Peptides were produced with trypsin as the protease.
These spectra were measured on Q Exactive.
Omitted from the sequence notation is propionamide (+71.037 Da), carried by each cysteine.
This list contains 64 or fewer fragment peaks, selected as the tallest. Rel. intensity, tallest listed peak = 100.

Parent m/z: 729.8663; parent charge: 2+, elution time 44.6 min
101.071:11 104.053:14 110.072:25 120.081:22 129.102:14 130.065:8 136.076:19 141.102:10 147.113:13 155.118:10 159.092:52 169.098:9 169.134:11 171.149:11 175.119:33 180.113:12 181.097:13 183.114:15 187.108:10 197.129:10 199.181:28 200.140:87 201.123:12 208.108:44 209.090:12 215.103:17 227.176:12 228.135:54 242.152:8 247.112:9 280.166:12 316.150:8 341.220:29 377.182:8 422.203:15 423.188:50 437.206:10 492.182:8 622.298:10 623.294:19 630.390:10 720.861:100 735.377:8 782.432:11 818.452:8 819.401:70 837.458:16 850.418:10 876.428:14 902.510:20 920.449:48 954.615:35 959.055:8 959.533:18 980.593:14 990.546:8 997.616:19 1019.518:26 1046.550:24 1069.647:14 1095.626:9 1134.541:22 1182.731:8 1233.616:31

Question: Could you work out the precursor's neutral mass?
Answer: Mass (neutral) 1457.718 Da, computed as (m/z − 1.00728) × 2.

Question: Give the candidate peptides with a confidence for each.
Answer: QPVDVTPVWMMR, probability 99%

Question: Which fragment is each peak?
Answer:
a1+	101.071
imm(M)	104.053
imm(W)	159.092
internal PV-CO	169.134
y1+	175.119
internal VT-H2O	183.114
internal VD-CO	187.108
internal PV	197.129
internal VT	201.123
b2-H2O+	208.108
b2-NH3+	209.090
internal VD	215.103
internal DVT	316.150
b4-H2O+	422.203
b4-NH3+	423.188
parent-H2O++	720.861
y6+	819.401
y7+	920.449
y8+	1019.518
y9+	1134.541
y10+	1233.616

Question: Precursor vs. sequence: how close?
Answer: The calculated value is m/z 729.8652, and the resulting error is +1.5 ppm.

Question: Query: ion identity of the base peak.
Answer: Peak m/z 720.861 -> parent-H2O++: the whole peptide after loss of water.

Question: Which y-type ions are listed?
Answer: y1, y6, y7, y8, y9 and y10.

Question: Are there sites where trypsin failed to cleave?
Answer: Missed cleavages: none.